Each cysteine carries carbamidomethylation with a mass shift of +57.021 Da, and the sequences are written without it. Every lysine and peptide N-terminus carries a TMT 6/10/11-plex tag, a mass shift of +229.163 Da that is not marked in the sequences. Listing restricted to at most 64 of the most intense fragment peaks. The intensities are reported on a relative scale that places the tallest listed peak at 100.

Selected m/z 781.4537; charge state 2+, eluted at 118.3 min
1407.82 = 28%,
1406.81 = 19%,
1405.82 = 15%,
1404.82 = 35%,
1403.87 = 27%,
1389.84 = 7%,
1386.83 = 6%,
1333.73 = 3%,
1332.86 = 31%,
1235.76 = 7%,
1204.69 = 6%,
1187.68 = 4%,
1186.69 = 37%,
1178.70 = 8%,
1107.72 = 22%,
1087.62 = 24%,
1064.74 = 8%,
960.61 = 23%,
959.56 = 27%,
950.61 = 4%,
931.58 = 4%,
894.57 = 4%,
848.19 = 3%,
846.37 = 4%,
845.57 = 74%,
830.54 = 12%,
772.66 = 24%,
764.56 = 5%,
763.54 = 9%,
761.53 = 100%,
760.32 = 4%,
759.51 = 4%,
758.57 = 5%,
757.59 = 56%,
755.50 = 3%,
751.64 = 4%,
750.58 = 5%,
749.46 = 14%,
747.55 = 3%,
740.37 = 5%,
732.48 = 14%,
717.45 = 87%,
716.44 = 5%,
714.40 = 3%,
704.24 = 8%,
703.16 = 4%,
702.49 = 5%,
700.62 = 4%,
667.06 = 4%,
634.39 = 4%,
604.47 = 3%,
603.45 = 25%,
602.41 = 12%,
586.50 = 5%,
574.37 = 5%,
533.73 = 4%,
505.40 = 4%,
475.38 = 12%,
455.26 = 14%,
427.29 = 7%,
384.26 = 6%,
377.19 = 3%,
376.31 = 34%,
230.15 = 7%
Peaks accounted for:
376.31  y1
377.19  y1 iso1
384.26  b2
427.29  a3
455.26  b3
475.38  y2
574.37  a4
586.50  y3-NH3
602.41  b4
603.45  y3
604.47  y3 iso1
714.40  y4-H2O
717.45  b5
732.48  y4
772.66  prec-H2O^2
830.54  b6
845.57  y5
846.37  y5 iso1
931.58  a7
959.56  b7
960.61  y6
1087.62  b8
1107.72  y7
1178.70  y8
1186.69  b9
1187.68  b9 iso1
1235.76  y9
Peptide: PGAFDLEQVK
Match probability: 99%
Also possible: nothing close
PTMs: only the fixed ones; Mass error: +0.7 ppm; Bonds covered: 9 of 9; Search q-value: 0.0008; Source protein: DNA-directed RNA polymerase, mitochondrial (POLRMT, O00411); Protein's organism: Homo sapiens; Observed mass: 1560.893 Da; Stretches of unproven order: none

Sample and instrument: This one is from Homo sapiens. Recorded for this sample: run type: fraction series; strain: Jurkat; material: cells; health: T-cell acute lymphoblastic leukemia cell line; time: 4 hours; tmt channels: vehicle (DMSO) x3, ALV1 1 µM, ALV2 1 µM; fraction: 24. Enzyme: trypsin. Spectra from Orbitrap Fusion Lumos, fragmentation method CID. Fragment masses are of low resolution, good to about 0.5 m/z.